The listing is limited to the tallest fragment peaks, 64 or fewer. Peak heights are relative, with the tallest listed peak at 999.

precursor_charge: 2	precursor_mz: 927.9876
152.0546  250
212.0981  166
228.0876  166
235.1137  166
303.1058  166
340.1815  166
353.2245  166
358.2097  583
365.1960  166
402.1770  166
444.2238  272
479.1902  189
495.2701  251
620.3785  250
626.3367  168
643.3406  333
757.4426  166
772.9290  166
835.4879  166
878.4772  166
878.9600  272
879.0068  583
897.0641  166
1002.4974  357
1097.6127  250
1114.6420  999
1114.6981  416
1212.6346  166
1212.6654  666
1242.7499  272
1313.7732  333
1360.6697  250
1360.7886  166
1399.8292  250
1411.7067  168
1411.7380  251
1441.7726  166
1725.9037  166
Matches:
#1 VLC[Carbamidomethyl]AAQPLS[Phospho]IQVHPNK, very likely
Mods: carbamidomethylation on C3 and phosphorylation on S9 | Chemical formula: C78H132N23O25PS | Theoretical neutral mass: 1853.9223 Da | Mass error: +20.7 ppm | Bonds covered: 5 of 15 | Protein match: Mannose-6-phosphate isomerase (manA, P00946) | Position in protein: 87-102 | Protein's organism: Escherichia coli | Precursor neutral mass: 1853.961 Da | Order taken from the database: V1-A4, A5-Q6, P7-S9, I10-V12, P14-K16
What each peak is: y10-H3PO4 at 1114.6420, y3 at 358.2097, b4 at 444.2238, y4 at 495.2701, b12 at 1360.6697, y12 at 1411.7067, internal QVH at 365.1960, y7 at 835.4879, y10 at 1212.6346

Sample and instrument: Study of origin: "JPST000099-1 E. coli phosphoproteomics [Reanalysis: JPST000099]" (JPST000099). This one is from Escherichia coli. Sample details: extract: phosphopeptide enrichment. Digestion of the proteins employed trypsin. MS instrument: TripleTOF 5600.